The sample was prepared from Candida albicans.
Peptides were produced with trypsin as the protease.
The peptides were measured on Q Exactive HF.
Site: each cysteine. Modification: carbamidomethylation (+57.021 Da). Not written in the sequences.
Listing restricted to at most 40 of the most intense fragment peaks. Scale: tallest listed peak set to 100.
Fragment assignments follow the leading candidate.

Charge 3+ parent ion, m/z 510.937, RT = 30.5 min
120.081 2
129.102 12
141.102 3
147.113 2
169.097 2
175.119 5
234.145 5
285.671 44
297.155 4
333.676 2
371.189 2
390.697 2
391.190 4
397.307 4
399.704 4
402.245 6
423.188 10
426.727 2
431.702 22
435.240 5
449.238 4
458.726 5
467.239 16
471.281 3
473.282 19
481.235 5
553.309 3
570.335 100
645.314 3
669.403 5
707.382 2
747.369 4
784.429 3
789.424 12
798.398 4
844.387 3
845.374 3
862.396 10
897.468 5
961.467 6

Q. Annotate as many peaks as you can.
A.
175.119: y1
402.245: y3
473.282: y4
570.335: y5
285.671: y5++
669.403: y6
784.429: y7
645.314: y11++
747.369: b6
862.396: b7
431.702: b7++
961.467: b8
481.235: b8++
553.309: y5-NH3
798.398: b7-CH4SO
844.387: b7-H2O
845.374: b7-NH3
423.188: b7-NH3++
897.468: b8-CH4SO
141.102: int PA-CO
169.097: int PA
297.155: int PAQ

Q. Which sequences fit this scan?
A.
  KLKDM[Oxidation]DDVPAQVR | 0.99